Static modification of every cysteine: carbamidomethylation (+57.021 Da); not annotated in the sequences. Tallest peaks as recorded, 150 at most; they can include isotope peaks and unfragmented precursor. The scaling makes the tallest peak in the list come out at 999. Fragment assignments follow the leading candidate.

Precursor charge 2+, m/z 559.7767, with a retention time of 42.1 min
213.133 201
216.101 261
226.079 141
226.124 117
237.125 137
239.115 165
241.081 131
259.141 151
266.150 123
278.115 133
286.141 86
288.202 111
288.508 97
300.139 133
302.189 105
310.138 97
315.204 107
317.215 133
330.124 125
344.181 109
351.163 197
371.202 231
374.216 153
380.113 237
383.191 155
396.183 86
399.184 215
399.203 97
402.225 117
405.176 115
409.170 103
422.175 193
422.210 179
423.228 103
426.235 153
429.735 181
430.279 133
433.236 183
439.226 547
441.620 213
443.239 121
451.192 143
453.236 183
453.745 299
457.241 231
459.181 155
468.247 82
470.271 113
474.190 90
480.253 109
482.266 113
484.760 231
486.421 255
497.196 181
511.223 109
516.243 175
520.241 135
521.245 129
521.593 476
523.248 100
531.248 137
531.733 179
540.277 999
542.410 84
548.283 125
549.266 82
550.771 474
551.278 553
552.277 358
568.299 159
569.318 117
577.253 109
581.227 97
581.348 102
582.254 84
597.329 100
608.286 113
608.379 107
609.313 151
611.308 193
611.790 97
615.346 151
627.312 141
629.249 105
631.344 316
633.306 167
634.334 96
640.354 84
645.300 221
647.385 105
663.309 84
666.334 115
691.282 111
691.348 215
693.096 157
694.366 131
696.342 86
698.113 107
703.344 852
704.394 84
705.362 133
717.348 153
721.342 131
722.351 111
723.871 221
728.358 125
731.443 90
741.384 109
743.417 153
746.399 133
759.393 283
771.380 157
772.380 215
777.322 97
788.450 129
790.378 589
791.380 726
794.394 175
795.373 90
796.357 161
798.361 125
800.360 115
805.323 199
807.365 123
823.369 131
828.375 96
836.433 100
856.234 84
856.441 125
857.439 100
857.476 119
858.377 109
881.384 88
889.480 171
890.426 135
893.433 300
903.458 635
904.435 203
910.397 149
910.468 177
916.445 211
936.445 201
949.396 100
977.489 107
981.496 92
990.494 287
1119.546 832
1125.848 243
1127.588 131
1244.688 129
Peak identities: y3 +YTR 439.23; y4 +T 540.28; y5 +Y 703.34; y6 +S 790.38; y7 +L 903.46; y8 +S 990.49; b2 +QS 216.10; y2-NH3 259.14; y3-NH3 422.21; y4-NH3 523.25; y6-H2O 772.38; b4-NH3 399.18; b6-NH3 663.31; precursor-H2O++ 550.77; precursor-H2O++ M+1 551.28
Hits:
  QSLSYTYTR: near certain, 99%
Formula: C49H75N13O17; Theoretical neutral mass: 1117.5404 Da; Error: -1.4 ppm; Explained intensity: 23%; Cleavages seen: 6 of 8; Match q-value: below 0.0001; Source protein: SAM50-like protein SPAC17C9.06 (SPAC17C9.06, Q10478); Neutral mass: 1117.539 Da

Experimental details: Sample: Schizosaccharomyces pombe 927. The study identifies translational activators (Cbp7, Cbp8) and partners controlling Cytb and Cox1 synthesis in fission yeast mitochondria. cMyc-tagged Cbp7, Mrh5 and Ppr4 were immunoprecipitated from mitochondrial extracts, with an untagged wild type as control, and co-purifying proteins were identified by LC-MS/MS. Experimental condition: material: mitochondria; extract: anti-cMyc immunoprecipitate. Protease: trypsin. Mass spectrometer: timsTOF Pro.